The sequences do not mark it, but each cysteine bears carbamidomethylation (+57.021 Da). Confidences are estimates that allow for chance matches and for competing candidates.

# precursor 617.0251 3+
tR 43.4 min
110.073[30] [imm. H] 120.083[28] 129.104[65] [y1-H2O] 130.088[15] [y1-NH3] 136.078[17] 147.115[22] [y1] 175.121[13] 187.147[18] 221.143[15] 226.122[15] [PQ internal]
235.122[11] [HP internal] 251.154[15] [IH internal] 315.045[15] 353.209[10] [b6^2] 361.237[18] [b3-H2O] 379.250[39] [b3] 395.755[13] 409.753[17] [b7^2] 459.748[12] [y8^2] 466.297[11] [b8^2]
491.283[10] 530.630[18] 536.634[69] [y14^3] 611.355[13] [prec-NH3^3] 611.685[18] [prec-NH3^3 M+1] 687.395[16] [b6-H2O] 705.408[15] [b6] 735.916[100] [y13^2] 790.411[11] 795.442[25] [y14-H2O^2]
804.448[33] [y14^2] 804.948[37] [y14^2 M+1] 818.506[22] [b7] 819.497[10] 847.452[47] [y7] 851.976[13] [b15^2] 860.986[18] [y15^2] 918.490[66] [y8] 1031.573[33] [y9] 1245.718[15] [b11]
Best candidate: KIHPQTIIAGWREATK 0.99
Modified residues: none | Molecular formula: C84H137N25O22 | Calculated monoisotopic mass: 1848.0370 Da | Precursor error: +8.9 ppm | Intensity explained: 83% | Backbone bonds with an ion: 9 of 15 | Species: Homo sapiens

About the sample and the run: This sample is of Homo sapiens origin. Digestion of the proteins employed trypsin. Peptide fragmentation: HCD.